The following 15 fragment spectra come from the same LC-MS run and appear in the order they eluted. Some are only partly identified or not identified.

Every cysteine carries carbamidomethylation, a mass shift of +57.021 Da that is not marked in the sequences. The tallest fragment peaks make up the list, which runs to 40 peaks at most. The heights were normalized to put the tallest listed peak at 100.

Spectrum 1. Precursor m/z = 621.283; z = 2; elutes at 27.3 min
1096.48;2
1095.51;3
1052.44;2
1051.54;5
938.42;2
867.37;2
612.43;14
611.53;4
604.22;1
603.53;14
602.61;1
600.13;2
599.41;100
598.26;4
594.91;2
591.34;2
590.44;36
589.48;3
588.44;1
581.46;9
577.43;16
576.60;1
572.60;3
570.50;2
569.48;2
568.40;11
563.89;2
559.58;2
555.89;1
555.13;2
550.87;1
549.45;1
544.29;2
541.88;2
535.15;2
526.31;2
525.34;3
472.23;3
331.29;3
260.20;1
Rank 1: DKLDETGVALK and an iron(III) ion in place of three protons (+52.911 Da), position not fixed by the fragments
Estimated confidence: 0.40
Precursor neutral mass: 1240.551 Da
Annotated peaks: {"260.20": "y2", "331.29": "y3", "472.23": "b4", "563.89": "y10++", "612.43": "precursor-H2O++", "867.37": "y8-H2O", "1095.51": "b10", "1096.48": "b10 M+1"}

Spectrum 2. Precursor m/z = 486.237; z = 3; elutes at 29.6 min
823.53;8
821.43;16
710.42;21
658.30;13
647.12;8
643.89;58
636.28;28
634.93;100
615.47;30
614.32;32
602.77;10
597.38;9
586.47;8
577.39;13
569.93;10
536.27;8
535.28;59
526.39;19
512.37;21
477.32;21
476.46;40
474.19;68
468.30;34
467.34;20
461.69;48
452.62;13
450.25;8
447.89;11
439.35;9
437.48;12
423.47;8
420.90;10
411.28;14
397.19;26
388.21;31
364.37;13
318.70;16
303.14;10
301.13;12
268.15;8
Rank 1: GLDKDEYTFSPGK
Estimated confidence: 0.99
PTMs: none
Matched intensity: 42%
Cleavages seen: 7 of 12
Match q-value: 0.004
Precursor neutral mass: 1455.689 Da
Annotated peaks: {"301.13": "y3", "318.70": "y6++", "388.21": "y4", "397.19": "b4-NH3", "411.28": "b7++", "461.69": "b8++", "526.39": "b9-H2O++", "535.28": "y5", "536.27": "y5 M+1", "569.93": "b10-H2O++", "577.39": "y10-H2O++", "586.47": "y10++", "636.28": "y6", "643.89": "y11++", "658.30": "b6", "821.43": "b7"}

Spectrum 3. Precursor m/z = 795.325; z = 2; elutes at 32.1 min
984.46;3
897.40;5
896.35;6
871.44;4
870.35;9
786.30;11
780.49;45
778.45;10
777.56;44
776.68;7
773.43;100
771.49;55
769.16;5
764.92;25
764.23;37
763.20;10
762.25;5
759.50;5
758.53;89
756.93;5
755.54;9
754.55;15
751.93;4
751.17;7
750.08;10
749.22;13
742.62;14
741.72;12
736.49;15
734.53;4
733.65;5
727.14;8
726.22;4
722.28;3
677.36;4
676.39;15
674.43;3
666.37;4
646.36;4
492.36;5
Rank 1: LQLEETM[+15.9949]PSPYGR plus an iron(III) ion in place of three protons (+52.911 Da), site not determined
Estimated confidence: 0.30
Precursor neutral mass: 1588.635 Da
Annotated peaks: {"492.36": "y4", "666.37": "b5", "676.39": "y6", "677.36": "y6 M+1", "749.22": "b6-H2O", "786.30": "precursor-H2O++", "896.35": "b7-H2O"}

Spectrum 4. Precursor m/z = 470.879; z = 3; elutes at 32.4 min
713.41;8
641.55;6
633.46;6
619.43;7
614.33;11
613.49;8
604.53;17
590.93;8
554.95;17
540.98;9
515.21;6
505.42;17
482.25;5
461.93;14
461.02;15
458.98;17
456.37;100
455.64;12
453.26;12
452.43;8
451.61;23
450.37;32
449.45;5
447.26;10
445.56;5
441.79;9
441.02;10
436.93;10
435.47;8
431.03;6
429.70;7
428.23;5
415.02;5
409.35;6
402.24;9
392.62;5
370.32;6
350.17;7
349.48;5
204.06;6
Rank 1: HVDYVVDQVVGK plus an iron(III) ion in place of three protons (+52.911 Da), site not determined
Estimated confidence: 0.90
Precursor neutral mass: 1409.615 Da
Annotated peaks: {"204.06": "y2", "402.24": "y4", "441.02": "b7++", "505.42": "b8++", "515.21": "b4", "554.95": "b9++", "604.53": "b10++", "614.33": "b5", "713.41": "b6"}

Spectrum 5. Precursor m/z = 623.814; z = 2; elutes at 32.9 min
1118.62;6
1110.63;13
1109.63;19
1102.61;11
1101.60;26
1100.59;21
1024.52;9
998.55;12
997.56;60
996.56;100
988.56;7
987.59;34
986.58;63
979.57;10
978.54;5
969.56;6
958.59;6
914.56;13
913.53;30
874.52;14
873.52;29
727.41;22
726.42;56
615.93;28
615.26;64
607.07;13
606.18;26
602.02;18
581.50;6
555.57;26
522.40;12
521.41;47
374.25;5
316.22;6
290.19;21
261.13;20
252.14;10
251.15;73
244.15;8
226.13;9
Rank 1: HLT[-18.0106]YNDFINK
Estimated confidence: 0.90
PTMs: dehydration on T3
Matched intensity: 79%
Cleavages seen: 7 of 9
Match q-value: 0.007
Precursor neutral mass: 1245.613 Da
Annotated peaks: {"244.15": "y2-NH3", "251.15": "b2", "261.13": "y2", "316.22": "b3-H2O", "374.25": "y3", "521.41": "y4", "522.40": "y4 M+1", "555.57": "y9++", "615.26": "precursor-H2O++", "726.42": "b6", "727.41": "b6 M+1", "873.52": "b7", "874.52": "b7 M+1", "913.53": "y7", "914.56": "y7 M+1", "958.59": "a8", "969.56": "b8-NH3", "978.54": "y8-H2O", "979.57": "y8-NH3", "986.58": "b8", "987.59": "b8 M+1", "996.56": "y8", "997.56": "y8 M+1", "1100.59": "b9", "1109.63": "y9", "1110.63": "y9 M+1"}

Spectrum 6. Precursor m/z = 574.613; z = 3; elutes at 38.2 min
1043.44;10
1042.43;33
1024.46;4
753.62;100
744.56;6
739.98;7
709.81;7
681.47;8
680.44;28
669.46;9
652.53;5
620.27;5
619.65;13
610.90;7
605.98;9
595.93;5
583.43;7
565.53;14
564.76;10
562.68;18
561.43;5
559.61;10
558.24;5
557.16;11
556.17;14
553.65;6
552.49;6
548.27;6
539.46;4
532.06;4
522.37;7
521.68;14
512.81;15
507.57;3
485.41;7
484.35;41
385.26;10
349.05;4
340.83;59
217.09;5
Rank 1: SESDLEETEPVVIPR plus a sodium ion in place of a proton (+21.982 Da), site not determined
Estimated confidence: 0.90
Precursor neutral mass: 1720.817 Da
Annotated peaks: {"217.09": "b2", "340.83": "y6++", "385.26": "y3", "484.35": "y4", "485.41": "y4 M+1", "512.81": "b9-H2O++", "521.68": "b9++", "561.43": "b10-H2O++", "583.43": "y5", "595.93": "y10++", "610.90": "b11-H2O++", "619.65": "b11++", "652.53": "y11++", "669.46": "b12++", "680.44": "y6", "681.47": "y6 M+1", "709.81": "y12++", "744.56": "y13-H2O++", "753.62": "y13++", "1024.46": "b9-H2O", "1042.43": "b9", "1043.44": "b9 M+1"}

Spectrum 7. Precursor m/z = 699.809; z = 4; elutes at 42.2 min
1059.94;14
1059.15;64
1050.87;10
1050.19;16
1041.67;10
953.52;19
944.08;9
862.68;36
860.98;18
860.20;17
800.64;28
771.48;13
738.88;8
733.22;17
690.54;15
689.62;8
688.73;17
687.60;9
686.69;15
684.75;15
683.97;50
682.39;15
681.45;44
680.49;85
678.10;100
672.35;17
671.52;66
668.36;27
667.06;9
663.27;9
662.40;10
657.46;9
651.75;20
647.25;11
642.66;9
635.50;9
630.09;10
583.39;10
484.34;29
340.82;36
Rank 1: NPWSDDESKSESDLEETEPVVIPR with a calcium ion in place of two protons (+37.947 Da); the site is not settled
Estimated confidence: 0.90
Precursor neutral mass: 2795.207 Da
Annotated peaks: {"340.82": "y6++", "484.34": "y4", "583.39": "y5", "662.40": "y6-H2O", "680.49": "y6", "681.45": "y6 M+1", "733.22": "y19+++", "771.48": "y20+++", "800.64": "y21+++", "862.68": "y22+++", "944.08": "b16++", "1041.67": "y18++", "1059.15": "b18++"}

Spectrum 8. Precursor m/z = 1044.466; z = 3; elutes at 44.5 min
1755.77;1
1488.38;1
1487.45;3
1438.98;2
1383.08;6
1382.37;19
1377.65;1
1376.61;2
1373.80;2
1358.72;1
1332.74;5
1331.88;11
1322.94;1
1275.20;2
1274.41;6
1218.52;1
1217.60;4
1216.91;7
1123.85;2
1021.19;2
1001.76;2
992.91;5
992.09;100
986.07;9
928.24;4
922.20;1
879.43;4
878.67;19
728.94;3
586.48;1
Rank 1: ASPITN[+0.9840]DGEDEFVPSDGLDKDEYTFSPGK
Estimated confidence: 0.40
Precursor neutral mass: 3130.376 Da
Annotated peaks: {"878.67": "y16++", "986.07": "y27-H2O+++", "992.09": "y27+++", "1021.19": "y28+++", "1216.91": "y22++", "1274.41": "y23++", "1331.88": "y24++", "1376.61": "b13", "1377.65": "b13 M+1", "1382.37": "y25++", "1438.98": "y26++", "1487.45": "y27++", "1755.77": "y16"}

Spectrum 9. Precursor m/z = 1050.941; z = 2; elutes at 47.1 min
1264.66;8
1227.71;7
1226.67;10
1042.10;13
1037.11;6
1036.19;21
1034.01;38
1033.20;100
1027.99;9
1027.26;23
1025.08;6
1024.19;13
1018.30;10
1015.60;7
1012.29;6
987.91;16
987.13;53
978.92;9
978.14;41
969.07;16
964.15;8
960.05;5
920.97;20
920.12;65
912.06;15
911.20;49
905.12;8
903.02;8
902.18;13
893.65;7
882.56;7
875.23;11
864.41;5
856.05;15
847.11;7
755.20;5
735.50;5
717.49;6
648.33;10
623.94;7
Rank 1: FDSNEEDSASVFSPSFGLK with a calcium ion in place of two protons (+37.947 Da); the site is not settled
Estimated confidence: 0.40
Precursor neutral mass: 2099.867 Da
Annotated peaks: {"648.33": "y6", "717.49": "y7-H2O", "735.50": "y7", "847.11": "a7", "864.41": "y8-H2O", "875.23": "b7", "882.56": "y8", "920.12": "y17++", "1033.20": "b9", "1034.01": "b9 M+1", "1042.10": "precursor-H2O++", "1226.67": "y12", "1227.71": "y12 M+1"}

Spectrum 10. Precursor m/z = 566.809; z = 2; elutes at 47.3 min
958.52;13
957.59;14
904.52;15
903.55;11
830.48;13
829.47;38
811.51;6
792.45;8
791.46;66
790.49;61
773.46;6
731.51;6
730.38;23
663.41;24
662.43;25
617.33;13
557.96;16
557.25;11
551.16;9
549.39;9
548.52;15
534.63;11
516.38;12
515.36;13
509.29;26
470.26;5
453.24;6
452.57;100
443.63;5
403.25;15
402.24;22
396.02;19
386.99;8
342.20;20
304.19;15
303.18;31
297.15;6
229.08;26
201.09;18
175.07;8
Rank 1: DLIQM[+15.9949]LVQ[+0.9840]R
Estimated confidence: 0.75
Competing matches: DLIQM[+15.9949]LVQR with an M+1 precursor (prob. 0.20)
Precursor neutral mass: 1131.603 Da
Annotated peaks for the first candidate: {"175.07": "y1", "201.09": "a2", "229.08": "b2", "304.19": "y2", "342.20": "b3", "403.25": "y3", "452.57": "y7++", "453.24": "b4-NH3", "470.26": "b4", "509.29": "y8++", "516.38": "y4", "557.96": "precursor-H2O++", "617.33": "b5", "663.41": "y5", "730.38": "b6", "731.51": "b6 M+1", "773.46": "y6-H2O", "791.46": "y6", "792.45": "y6 M+1", "811.51": "b7-H2O", "829.47": "b7", "830.48": "b7 M+1", "904.52": "y7", "958.52": "b8"}

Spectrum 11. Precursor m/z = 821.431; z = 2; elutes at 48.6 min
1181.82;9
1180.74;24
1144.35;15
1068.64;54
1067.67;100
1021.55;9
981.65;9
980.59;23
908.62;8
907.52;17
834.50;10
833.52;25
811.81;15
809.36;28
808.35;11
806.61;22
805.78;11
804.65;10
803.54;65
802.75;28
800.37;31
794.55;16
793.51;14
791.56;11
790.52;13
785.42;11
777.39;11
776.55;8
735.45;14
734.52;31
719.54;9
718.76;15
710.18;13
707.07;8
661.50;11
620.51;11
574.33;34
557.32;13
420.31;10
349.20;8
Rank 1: GFQQISFVNSIATTK with an M+1 precursor
Estimated confidence: 0.90
PTMs: none
Matched intensity: 57%
Cleavages seen: 8 of 14
Precursor neutral mass: 1640.847 Da (M+1 peak)
Annotated peaks: {"349.20": "y3", "420.31": "y4", "557.32": "b5-NH3", "574.33": "b5", "620.51": "y6", "661.50": "b6", "734.52": "y7", "735.45": "y7 M+1", "790.52": "b7-H2O", "808.35": "b7", "833.52": "y8", "834.50": "y8 M+1", "907.52": "b8", "908.62": "b8 M+1", "980.59": "y9", "981.65": "y9 M+1", "1021.55": "b9", "1067.67": "y10", "1068.64": "y10 M+1", "1180.74": "y11", "1181.82": "y11 M+1"}

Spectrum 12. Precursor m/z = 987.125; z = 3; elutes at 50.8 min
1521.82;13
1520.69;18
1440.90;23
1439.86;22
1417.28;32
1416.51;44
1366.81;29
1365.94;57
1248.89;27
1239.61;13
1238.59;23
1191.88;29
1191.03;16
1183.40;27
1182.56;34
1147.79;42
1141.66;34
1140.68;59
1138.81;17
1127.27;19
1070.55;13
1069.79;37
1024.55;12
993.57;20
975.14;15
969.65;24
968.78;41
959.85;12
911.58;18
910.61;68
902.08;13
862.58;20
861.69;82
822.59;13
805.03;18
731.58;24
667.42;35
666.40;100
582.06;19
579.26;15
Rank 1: KTSFDQDSDVDIFPSDFPTEPPSLPR with a sodium ion in place of a proton (+21.982 Da) (unlocalised)
Estimated confidence: 0.40
Precursor neutral mass: 2958.353 Da
Annotated peaks: {"579.26": "b5", "666.40": "y6", "667.42": "y6 M+1", "822.59": "b7", "910.61": "b16++", "968.78": "y17++", "975.14": "b17-H2O++", "993.57": "y9", "1024.55": "b9", "1069.79": "y19++", "1127.27": "y20++", "1138.81": "b20-H2O++", "1140.68": "y10", "1141.66": "y10 M+1", "1147.79": "b20++", "1191.03": "y21++", "1238.59": "y11-NH3", "1239.61": "y11-NH3 M+1", "1248.89": "y22++", "1365.94": "y24++", "1416.51": "y25++", "1439.86": "y13", "1440.90": "y13 M+1", "1520.69": "b13", "1521.82": "b13 M+1"}

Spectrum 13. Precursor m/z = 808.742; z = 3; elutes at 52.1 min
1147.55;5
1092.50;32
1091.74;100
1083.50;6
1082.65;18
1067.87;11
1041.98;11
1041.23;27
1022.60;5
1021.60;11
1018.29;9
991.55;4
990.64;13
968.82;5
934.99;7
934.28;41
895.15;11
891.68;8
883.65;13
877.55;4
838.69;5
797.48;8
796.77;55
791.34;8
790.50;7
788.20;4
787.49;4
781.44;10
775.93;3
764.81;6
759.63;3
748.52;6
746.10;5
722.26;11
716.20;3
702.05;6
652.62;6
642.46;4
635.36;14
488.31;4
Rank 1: GTIQELGQN[+0.9840]QYAVSGEIFVVDR
Estimated confidence: 0.25
Competing matches: GTIQELGQNQ[+0.9840]YAVSGEIFVVDR (prob. 0.25); GTIQELGQ[+0.9840]NQYAVSGEIFVVDR (prob. 0.20); GTIQ[+0.9840]ELGQNQYAVSGEIFVVDR (prob. 0.05)
Precursor neutral mass: 2423.204 Da
Annotated peaks for the first candidate: {"488.31": "y4", "635.36": "y5", "642.46": "b6", "746.10": "b14++", "748.52": "y6", "877.55": "y7", "934.28": "y8", "1018.29": "b19++", "1021.60": "y9", "1022.60": "y9 M+1", "1067.87": "b20++ or y19-H2O++"}

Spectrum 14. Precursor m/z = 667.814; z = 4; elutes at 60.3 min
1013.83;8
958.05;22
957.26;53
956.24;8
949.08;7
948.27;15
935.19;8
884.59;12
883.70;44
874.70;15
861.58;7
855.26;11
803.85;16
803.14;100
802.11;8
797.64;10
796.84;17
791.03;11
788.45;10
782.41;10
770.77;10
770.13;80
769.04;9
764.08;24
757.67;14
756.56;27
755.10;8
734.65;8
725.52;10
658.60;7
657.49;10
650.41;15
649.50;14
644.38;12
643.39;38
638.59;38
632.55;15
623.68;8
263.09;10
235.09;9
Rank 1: VYVPALIFGQLLTSSNYDDDEKK with an iron(III) ion in place of three protons (+52.911 Da); the site is not settled
Estimated confidence: 0.40
Precursor neutral mass: 2667.227 Da
Annotated peaks: {"235.09": "a2", "263.09": "b2", "638.59": "y16+++", "643.39": "b6", "644.38": "b6 M+1", "734.65": "y12++", "756.56": "b7", "757.67": "b7 M+1", "770.13": "y20+++", "791.03": "y13++", "802.11": "y6", "803.14": "y21+++", "855.26": "y14++", "883.70": "y15++", "957.26": "y16++", "1013.83": "y17++"}

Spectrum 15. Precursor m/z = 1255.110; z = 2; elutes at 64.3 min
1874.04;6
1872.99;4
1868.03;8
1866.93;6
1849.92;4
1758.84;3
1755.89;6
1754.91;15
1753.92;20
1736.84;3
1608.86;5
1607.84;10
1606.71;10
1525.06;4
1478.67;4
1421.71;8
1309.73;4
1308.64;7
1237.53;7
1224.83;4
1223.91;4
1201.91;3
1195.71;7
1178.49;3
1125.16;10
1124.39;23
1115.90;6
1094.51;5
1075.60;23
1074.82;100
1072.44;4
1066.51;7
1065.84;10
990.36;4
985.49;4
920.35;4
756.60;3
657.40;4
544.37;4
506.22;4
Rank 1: VYVPALIFGQLLTSSNYDDDEK, carrying a sodium ion in place of a proton (+21.982 Da) at an undetermined site
Estimated confidence: 0.90
Precursor neutral mass: 2508.205 Da
Annotated peaks: {"506.22": "y4", "756.60": "b7", "920.35": "y7", "990.36": "y8-NH3", "1065.84": "y19-H2O++", "1074.82": "y19++", "1094.51": "y9", "1124.39": "y20++", "1178.49": "y10-NH3", "1195.71": "y10", "1201.91": "b11", "1308.64": "y11", "1309.73": "y11 M+1", "1421.71": "y12", "1606.71": "y14", "1607.84": "y14 M+1", "1736.84": "y15-NH3", "1753.92": "y15", "1754.91": "y15 M+1"}

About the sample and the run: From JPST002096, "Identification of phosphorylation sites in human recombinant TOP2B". The analysed material came from Homo sapiens. Recorded for this sample: strain: HEK293 (protein source); material: recombinant deubiquitinated TOP2B protein, gel band; method: nano C18 LC-MS/MS, LTQ-Orbitrap Velos Pro, CID top-10. Digestion was done with trypsin. Ion dissociation was performed by CID. Fragments were measured at unit resolution, so match them within 0.5 m/z.